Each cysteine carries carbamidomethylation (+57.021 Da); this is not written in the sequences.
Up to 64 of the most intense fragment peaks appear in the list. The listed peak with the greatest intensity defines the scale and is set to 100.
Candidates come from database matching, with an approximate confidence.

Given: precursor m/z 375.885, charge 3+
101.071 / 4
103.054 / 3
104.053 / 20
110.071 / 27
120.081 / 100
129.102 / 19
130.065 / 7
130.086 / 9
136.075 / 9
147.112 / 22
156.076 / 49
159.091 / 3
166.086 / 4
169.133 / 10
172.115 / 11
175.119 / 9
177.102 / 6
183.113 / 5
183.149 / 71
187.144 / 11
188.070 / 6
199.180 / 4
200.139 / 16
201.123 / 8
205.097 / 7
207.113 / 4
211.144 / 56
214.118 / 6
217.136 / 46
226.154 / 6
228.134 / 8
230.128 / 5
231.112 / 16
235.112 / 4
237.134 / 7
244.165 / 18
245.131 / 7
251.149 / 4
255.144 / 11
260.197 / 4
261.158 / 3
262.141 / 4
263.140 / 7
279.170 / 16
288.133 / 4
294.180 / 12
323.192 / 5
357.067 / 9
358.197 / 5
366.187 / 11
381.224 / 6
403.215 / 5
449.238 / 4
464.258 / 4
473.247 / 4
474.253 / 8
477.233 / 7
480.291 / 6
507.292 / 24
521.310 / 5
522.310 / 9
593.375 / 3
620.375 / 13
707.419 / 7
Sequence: FGTINIVHPK
Assignment confidence: 0.99
Monoisotopic mass: 1124.6342 Da | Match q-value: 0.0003 | Species: Homo sapiens
Identified fragments:
* 110.07 = imm H
* 120.08 = imm F
* 129.10 = y1-18
* 130.09 = y1-17
* 147.11 = y1
* 177.10 = a2
* 205.10 = b2
* 226.15 = y2-18
* 244.17 = y2
* 288.13 = b3-18
* 381.22 = y3
* 464.26 = internal-NIVH
* 480.29 = y4
* 593.38 = y5
* 707.42 = y6

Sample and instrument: Species sampled: Homo sapiens. Sample conditions: strain: HEK293T; material: cell lysate; extract: anti-FLAG immunoprecipitate, 3×FLAG peptide eluate; time: 48 h after transfection. The digesting enzyme was trypsin. Instrument: Q Exactive HF, HCD.